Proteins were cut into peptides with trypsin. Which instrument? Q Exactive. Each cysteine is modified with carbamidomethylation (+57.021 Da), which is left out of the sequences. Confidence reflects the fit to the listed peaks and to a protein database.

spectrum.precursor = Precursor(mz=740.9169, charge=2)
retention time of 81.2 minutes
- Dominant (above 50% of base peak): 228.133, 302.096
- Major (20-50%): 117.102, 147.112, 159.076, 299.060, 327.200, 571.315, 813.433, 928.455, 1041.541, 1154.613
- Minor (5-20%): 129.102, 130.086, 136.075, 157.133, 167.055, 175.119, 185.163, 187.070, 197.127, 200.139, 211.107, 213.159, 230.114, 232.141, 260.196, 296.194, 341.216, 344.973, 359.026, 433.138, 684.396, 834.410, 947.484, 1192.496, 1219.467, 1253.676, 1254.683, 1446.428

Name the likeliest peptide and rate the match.
VQVLLDELPLEGR (confident)

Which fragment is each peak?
{"y1": 175.119, "a2": 200.139, "b2-NH3": 211.107, "b2": 228.133, "y2": 232.141, "b3": 327.200, "int(QVL)": 341.216, "y5": 571.315, "y6": 684.396, "y7": 813.433, "y8": 928.455, "y9": 1041.541, "y10": 1154.613, "y11": 1253.676, "y11 iso1": 1254.683}

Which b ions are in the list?
b2 and b3.

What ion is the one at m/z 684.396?
The ion y6 accounts for m/z 684.396: the last 6 residues (LPLEGR), charge 1+.